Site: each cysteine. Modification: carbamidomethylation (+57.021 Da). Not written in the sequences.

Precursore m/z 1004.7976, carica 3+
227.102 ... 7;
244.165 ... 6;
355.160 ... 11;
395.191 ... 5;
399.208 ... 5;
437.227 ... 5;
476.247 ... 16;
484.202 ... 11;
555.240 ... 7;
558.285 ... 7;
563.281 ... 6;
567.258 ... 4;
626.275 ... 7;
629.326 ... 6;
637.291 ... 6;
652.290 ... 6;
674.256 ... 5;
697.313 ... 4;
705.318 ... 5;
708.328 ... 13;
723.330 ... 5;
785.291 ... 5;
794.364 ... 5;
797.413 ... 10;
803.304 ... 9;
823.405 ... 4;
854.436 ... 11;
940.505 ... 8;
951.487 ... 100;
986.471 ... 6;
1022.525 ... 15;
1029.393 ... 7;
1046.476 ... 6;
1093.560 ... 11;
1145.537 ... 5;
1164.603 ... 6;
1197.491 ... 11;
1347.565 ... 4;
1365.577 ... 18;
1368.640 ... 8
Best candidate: SEGAAEEQ[+0.9840]PEPAPAPEQEAAAPGPAAGGEAPK
Match probability: 90%
Alternative assignments: none in contention
Modifications: deamidation on Q8 | Theoretical neutral mass: 3011.3632 Da | Precursor error: +2.6 ppm | Cleavages seen: 14 of 31 | Precursor neutral mass: 3011.371 Da
Fragment matches:
- int(Q[+0.9840]P), 227.102
- y2+, 244.165
- int(PEQ), 355.160
- int(PEPA), 395.191
- y9++, 399.208
- y11++, 476.247
- int(PEQE), 484.202
- int(PEQEA), 555.240
- y6+, 558.285
- int(PEPAPA), 563.281
- int(PEQEAA), 626.275
- y7+, 629.326
- int(PAPEQE), 652.290
- b7+, 674.256
- b8-H2O+, 785.291
- y9+, 797.413
- b8+, 803.304
- y10+, 854.436
- y11+, 951.487
- y12+, 1022.525
- b10+, 1029.393
- y13+, 1093.560
- y14+, 1164.603
- b12+, 1197.491
- b14-H2O+, 1347.565
- b14+, 1365.577

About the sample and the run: The sample was obtained from Mus musculus. The sample: genotype: wild type. The proteins had been digested by trypsin. Acquired on Q Exactive Plus with HCD.